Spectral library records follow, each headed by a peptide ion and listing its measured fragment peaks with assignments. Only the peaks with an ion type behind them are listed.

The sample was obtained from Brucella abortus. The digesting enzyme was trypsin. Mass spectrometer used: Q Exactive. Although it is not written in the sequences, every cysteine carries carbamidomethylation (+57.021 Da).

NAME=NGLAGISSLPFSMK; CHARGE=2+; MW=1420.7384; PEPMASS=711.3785
|| m/z || intensidade || atribuição ||
|| 120.081 || 534 || Imm-F ||
|| 129.102 || 247 || y1-H2O+ ||
|| 143.118 || 563 || internal-GL-CO ||
|| 144.077 || 1201 || a2+ ||
|| 147.113 || 237 || y1+ ||
|| 171.113 || 319 || internal-GL ||
|| 172.072 || 5083 || b2+ ||
|| 185.128 || 161 || internal-LA ||
|| 201.123 || 153 || internal-IS ||
|| 217.134 || 223 || internal-PF-CO ||
|| 242.151 || 269 || internal-GLA ||
|| 245.128 || 234 || internal-PF ||
|| 257.161 || 1335 || a3+ ||
|| 267.145 || 688 || b3-H2O+ ||
|| 268.127 || 1213 || b3-NH3+ ||
|| 278.154 || 271 || y2+ ||
|| 285.157 || 7056 || b3+ ||
|| 299.171 || 182 || internal-GLAG ||
|| 332.160 || 1193 || internal-PFS ||
|| 356.193 || 507 || b4+ ||
|| 365.185 || 1531 || y3+ ||
|| 396.188 || 1595 || b5-NH3+ ||
|| 509.274 || 172 || b6-NH3+ ||
|| 512.254 || 231 || y4+ ||
|| 591.297 || 566 || y5-H2O+ ||
|| 609.308 || 10000 || y5+ ||
|| 722.394 || 1054 || y6+ ||
|| 809.419 || 1207 || y7+ ||
|| 878.444 || 194 || y8-H2O+ ||
|| 896.455 || 5498 || y8+ ||
|| 1009.548 || 1052 || y9+ ||
|| 1066.564 || 5063 || y10+ ||
|| 1137.601 || 5806 || y11+ ||
Chance of being right: 99%

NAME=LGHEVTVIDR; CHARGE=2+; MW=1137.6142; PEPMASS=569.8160
|| m/z || intensidade || atribuição ||
|| 175.120 || 6953 || y1+ ||
|| 195.089 || 3059 || internal-GH ||
|| 201.124 || 3259 || internal-VT ||
|| 229.119 || 1134 || internal-EV ||
|| 249.099 || 1281 || internal-HE-H2O ||
|| 267.109 || 2947 || internal-HE ||
|| 308.172 || 4121 || b3+ ||
|| 437.215 || 2822 || b4+ ||
|| 484.762 || 5908 || y8++ ||
|| 513.271 || 1647 || y9++ ||
|| 536.283 || 808 || b5+ ||
|| 603.347 || 5469 || y5+ ||
|| 702.418 || 9834 || y6+ ||
|| 813.441 || 938 || y7-H2O+ ||
|| 831.460 || 10000 || y7+ ||
Chance of being right: 99%

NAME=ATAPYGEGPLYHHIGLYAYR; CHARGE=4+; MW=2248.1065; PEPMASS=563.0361
|| m/z || intensidade || atribuição ||
|| 136.076 || 7500 || Imm-Y ||
|| 141.103 || 2109 || internal-AP-CO ||
|| 145.097 || 3188 || a2+ ||
|| 155.082 || 10000 || b2-H2O+ ||
|| 169.098 || 828 || internal-AP ||
|| 173.093 || 1055 || b2+ ||
|| 175.120 || 3035 || y1+ ||
|| 211.145 || 784 || internal-PL ||
|| 226.119 || 3562 || b3-H2O+ ||
|| 233.128 || 6777 || internal-PY-CO ||
|| 261.123 || 1350 || internal-PY ||
|| 301.128 || 726 || internal-YH ||
|| 332.162 || 684 || internal-APY ||
|| 409.220 || 2659 || y3+ ||
|| 496.771 || 1013 || y8++ ||
|| 565.292 || 1162 || y9++ ||
|| 572.285 || 4092 || y4+ ||
|| 646.828 || 793 || y10++ ||
|| 742.387 || 7363 || y6+ ||
|| 751.893 || 877 || y12++ ||
|| 780.408 || 4290 || y13++ ||
|| 855.471 || 5874 || y7+ ||
|| 873.441 || 5669 || y15++ ||
|| 954.971 || 3110 || y16++ ||
|| 955.478 || 4670 || y16++ isotope ||
|| 992.536 || 6641 || y8+ ||
|| 1129.585 || 3157 || y9+ ||
Chance of being right: 99%

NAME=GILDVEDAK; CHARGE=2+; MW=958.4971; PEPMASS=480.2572
|| m/z || intensidade || atribuição ||
|| 129.103 || 1243 || y1-H2O+ ||
|| 130.087 || 834 || y1-NH3+ ||
|| 143.118 || 10000 || a2+ ||
|| 147.113 || 1168 || y1+ ||
|| 171.113 || 2264 || b2+ ||
|| 187.109 || 350 || internal-DV-CO ||
|| 201.124 || 1013 || y2-NH3+ ||
|| 215.102 || 298 || internal-DV ||
|| 218.151 || 2949 || y2+ ||
|| 229.119 || 1266 || internal-LD ||
|| 333.178 || 1301 || y3+ ||
|| 344.145 || 804 || internal-DVE ||
|| 444.213 || 328 || y4-H2O+ ||
|| 459.171 || 599 || internal-DVED ||
|| 462.219 || 1322 || y4+ ||
|| 561.289 || 3303 || y5+ ||
|| 724.351 || 3674 || b7-H2O+ ||
|| 789.400 || 5459 || y7+ ||
Chance of being right: 99%

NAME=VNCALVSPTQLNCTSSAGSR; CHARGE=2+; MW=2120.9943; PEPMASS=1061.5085
|| m/z || intensidade || atribuição ||
|| 133.043 || 108 || Imm-C(cam) ||
|| 185.129 || 108 || internal-AL ||
|| 214.118 || 410 || b2+ ||
|| 232.074 || 323 || internal-CA ||
|| 275.081 || 643 || internal-NC ||
|| 319.173 || 450 || y3+ ||
|| 345.159 || 1028 || internal-CAL ||
|| 374.152 || 741 || b3+ ||
|| 390.209 || 136 || y4+ ||
|| 428.160 || 440 || b4-NH3+ ||
|| 444.227 || 429 || internal-CALV ||
|| 445.185 || 938 || b4+ ||
|| 459.202 || 1636 || internal-NCAL ||
|| 477.238 || 144 || y5+ ||
|| 530.277 || 514 || a5+ ||
|| 541.244 || 923 || b5-NH3+ ||
|| 558.272 || 1719 || b5+ ||
|| 564.276 || 405 || y6+ ||
|| 640.314 || 190 || b6-NH3+ ||
|| 657.337 || 582 || b6+ ||
|| 665.319 || 334 || y7+ ||
|| 689.822 || 378 || y13++ ||
|| 733.334 || 284 || y14++ ||
|| 744.367 || 163 || b7+ ||
|| 825.350 || 328 || y8+ ||
|| 939.390 || 1083 || y9+ ||
|| 1052.483 || 867 || y10+ ||
|| 1180.532 || 514 || y11+ ||
|| 1281.575 || 358 || y12+ ||
|| 1360.619 || 179 || y13-H2O+ ||
|| 1361.610 || 474 || y13-NH3+ ||
|| 1378.642 || 6616 || y13+ ||
|| 1447.644 || 325 || y14-H2O+ ||
|| 1448.631 || 616 || y14-NH3+ ||
|| 1465.674 || 10000 || y14+ ||
|| 1564.746 || 3887 || y15+ ||
|| 1677.829 || 1217 || y16+ ||
|| 1748.853 || 553 || y17+ ||
Chance of being right: 99%